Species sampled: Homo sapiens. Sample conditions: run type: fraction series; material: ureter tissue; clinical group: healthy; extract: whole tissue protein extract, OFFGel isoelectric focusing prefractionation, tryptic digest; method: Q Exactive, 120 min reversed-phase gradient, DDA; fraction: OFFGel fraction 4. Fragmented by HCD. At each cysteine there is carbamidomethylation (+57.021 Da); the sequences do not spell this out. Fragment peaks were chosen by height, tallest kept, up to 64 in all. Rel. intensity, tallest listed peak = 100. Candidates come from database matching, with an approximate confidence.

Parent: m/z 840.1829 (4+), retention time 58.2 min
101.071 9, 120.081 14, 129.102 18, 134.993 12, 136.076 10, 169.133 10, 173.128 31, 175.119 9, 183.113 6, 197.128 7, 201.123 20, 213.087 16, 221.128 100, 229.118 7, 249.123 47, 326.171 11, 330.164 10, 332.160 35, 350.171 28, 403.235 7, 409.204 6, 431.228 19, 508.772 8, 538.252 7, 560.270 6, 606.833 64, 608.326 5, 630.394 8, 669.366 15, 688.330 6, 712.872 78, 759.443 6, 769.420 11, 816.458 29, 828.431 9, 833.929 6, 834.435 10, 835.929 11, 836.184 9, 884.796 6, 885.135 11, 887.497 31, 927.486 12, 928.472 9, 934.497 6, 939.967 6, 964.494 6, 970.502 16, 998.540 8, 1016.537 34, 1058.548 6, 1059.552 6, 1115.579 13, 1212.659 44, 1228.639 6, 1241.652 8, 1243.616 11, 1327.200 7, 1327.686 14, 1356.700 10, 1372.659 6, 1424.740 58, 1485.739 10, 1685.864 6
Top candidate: TFTVEGAGLTEEQKTVEIPDPVEAGEEVKVR, probability 0.99
PTMs: none
Chemical formula: C146H237N37O53
Precursor error: +1.1 ppm
Share of listed intensity explained: 81%
Species: Homo sapiens
Neutral mass: 3356.702 Da
Residues whose order the peaks leave open: T1-F2, G6-A7, G8-V16, P21-V22, E27-V30
Annotation:
y(1) 175.12
y(5) 630.39
y(6) 759.44
y(7) 816.46
y(8) 887.50
y(9) 1016.54
y(9)^2 508.77
y(11) 1212.66
y(11)^2 606.83
y(12) 1327.69
y(13) 1424.74
y(13)^2 712.87
y(14)^2 769.42
y(15)^2 833.93
y(24)^3 884.80
y(26)^3 927.49
y(27)^3 970.50
b(2) 249.12
b(3) 350.17
b(3)-H2O 332.16
b(4)-H2O 431.23
b(5)-H2O 560.27
b(7)-H2O 688.33
a(2) 221.13
p-NH3^4 835.93
internal PV-CO 169.13
internal TV-CO 173.13
internal TV-H2O 183.11
internal PV 197.13
internal TV 201.12
internal PD 213.09
internal VE 229.12
internal IPD 326.17
internal TVE 330.16
internal PDPVE 538.25
immonium Q 101.07
immonium F 120.08
y(15)^2 M+1 834.44
p-NH3^4 M+1 836.18
y(24)^3 M+1 885.14